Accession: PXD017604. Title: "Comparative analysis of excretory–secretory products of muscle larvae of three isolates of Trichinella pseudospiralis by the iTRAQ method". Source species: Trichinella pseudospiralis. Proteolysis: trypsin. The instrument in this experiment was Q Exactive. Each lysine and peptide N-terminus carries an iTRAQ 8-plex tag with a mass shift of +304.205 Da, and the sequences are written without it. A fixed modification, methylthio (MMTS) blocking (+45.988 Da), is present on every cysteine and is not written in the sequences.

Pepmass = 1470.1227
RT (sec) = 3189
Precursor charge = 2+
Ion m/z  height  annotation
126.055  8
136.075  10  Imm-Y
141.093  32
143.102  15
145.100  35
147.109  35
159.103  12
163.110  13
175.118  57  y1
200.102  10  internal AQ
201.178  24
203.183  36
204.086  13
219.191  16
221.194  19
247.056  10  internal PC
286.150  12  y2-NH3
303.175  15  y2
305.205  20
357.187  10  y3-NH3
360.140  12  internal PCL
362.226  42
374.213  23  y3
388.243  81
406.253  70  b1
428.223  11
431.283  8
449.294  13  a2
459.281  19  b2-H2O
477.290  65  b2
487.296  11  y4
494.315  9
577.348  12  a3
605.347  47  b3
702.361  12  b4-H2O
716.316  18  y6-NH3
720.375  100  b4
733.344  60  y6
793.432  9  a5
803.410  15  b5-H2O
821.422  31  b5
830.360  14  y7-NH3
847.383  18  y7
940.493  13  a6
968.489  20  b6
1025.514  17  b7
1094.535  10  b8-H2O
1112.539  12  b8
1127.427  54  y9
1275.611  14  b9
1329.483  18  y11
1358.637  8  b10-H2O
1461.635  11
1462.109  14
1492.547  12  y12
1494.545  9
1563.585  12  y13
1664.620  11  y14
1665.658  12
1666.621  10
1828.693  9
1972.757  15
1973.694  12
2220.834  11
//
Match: TAQDTFGSYTAYSDCMNPCLAQR (0.99)
Modified residues: only the fixed ones
Intensity explained: 62%
Bonds covered: 19 of 22
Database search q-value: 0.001
Measured neutral mass: 2938.231 Da
Residues whose order the peaks leave open: S13-D14, C15-M16, P18-C19